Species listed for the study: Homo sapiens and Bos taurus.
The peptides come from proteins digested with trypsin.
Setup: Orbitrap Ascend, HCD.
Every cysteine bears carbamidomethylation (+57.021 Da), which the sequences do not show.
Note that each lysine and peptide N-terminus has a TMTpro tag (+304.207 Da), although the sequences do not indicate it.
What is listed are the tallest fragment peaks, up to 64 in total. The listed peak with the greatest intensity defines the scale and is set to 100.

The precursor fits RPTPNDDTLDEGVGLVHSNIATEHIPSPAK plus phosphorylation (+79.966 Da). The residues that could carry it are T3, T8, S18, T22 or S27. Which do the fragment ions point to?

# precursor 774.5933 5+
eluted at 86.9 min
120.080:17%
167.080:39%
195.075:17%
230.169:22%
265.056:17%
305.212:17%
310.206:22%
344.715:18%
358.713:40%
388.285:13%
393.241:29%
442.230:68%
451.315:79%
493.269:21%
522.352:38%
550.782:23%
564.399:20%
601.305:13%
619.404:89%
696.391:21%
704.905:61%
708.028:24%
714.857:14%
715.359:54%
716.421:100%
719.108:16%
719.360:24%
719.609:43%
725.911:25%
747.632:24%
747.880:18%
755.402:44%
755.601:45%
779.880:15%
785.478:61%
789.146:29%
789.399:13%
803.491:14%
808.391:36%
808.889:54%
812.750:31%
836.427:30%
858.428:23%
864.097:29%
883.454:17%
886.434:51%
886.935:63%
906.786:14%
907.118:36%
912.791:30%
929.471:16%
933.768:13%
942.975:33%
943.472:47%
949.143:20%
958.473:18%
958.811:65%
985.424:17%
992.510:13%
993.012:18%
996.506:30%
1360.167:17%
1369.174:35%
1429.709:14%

Modification at S27 explains y5 2+ at 442.230, b23 3+ at 912.791 and b24 3+ at 958.473; modification at T22 does not. What is seen for y5 2+ at 442.230, b23 3+ at 912.791 and b24 3+ at 958.473 fits S27 and does not fit S18. Localization to S27 is in line with y5 2+ at 442.230, b10 2+ at 715.359 and b14 2+ at 886.434; localization to T8 is not. RPTPNDDTLDEGVGLVHSNIATEHIPS(+79.97)PAK, modified at S27.

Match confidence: 98%
Marked peaks: 265.056 internal PS(+79.97); 305.212 cleaved tag; 310.206 y3 2+; 344.715 y4-H3PO4 2+; 393.241 y5-H3PO4 2+; 442.230 y5 2+; 451.315 y1; 493.269 b6 2+; 522.352 y2; 550.782 b7 2+; 601.305 b8 2+; 619.404 y3; 715.359 b10 2+; 779.880 b11 2+; 785.478 y5-H3PO4; 808.391 b12 2+; 808.889 b12 2+ iso1; 883.454 y5; 886.434 b14 2+; 886.935 b14 2+ iso1; 912.791 b23 3+; 942.975 b15 2+; 943.472 y14 2+; 958.473 b24 3+; 992.510 b16 2+; 993.012 y15 2+; 1360.167 b23-NH3 2+; 1429.709 b10